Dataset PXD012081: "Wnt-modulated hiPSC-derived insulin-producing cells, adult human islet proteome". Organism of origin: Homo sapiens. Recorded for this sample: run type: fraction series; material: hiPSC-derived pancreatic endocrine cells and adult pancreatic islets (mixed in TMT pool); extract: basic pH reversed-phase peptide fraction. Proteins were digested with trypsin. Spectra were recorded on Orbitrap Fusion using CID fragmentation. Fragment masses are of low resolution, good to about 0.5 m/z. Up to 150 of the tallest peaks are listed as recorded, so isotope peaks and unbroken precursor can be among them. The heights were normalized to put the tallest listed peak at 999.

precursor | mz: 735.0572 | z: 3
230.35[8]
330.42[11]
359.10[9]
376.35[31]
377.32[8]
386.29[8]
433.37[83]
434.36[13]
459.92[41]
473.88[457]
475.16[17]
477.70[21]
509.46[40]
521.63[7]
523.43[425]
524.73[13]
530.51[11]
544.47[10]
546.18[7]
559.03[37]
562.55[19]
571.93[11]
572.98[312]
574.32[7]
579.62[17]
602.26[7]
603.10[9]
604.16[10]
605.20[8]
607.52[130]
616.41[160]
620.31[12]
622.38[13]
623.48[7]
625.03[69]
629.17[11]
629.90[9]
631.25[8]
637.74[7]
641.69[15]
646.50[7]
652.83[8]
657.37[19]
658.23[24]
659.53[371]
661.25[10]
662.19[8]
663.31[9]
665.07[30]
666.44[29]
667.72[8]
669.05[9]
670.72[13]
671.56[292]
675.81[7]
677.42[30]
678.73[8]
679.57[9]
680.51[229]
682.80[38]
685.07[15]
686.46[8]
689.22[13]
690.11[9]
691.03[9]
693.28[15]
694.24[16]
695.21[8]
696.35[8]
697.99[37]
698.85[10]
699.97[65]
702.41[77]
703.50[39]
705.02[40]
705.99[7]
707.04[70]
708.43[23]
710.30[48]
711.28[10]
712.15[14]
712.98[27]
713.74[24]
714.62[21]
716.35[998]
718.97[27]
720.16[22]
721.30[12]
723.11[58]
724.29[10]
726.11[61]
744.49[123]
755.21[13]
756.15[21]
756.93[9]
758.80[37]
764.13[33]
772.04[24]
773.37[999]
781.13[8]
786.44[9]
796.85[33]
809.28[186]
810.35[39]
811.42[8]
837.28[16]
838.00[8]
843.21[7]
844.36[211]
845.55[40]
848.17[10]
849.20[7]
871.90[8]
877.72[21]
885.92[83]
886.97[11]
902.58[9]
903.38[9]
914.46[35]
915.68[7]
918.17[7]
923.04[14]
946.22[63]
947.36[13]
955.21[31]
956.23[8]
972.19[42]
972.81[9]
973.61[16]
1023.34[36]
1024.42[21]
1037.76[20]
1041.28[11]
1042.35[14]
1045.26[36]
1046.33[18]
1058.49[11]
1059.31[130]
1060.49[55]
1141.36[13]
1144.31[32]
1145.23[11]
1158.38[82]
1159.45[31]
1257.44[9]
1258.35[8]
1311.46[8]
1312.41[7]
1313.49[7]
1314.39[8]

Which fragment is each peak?
y(1): 376.35
y(1) isotope: 377.32
y(2): 433.37
y(2) isotope: 434.36
b(6)++: 473.88
b(7)++: 523.43
b(8)++: 572.98
b(9)-H2O++: 607.52
b(9)++: 616.41
y(4): 659.53
b(10)-H2O++: 671.56
b(10)++: 680.51
y(12)++: 697.99
b(4): 710.30
b(4) isotope: 711.28
y(5): 716.35
b(12)++: 744.49
y(6): 773.37
b(5): 809.28
b(5) isotope: 810.35
y(7): 844.36
y(7) isotope: 845.55
b(15)++: 885.92
b(6): 946.22
b(6) isotope: 947.36
y(9): 1059.31
y(9) isotope: 1060.49
y(10): 1158.38
y(10) isotope: 1159.45

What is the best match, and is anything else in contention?
[+229.1629]-EYGMVHVVSQAGGPEGK[+229.1629] (secure)

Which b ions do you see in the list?
b4, b5, b6, b7, b8, b9, b10, b12 and b15.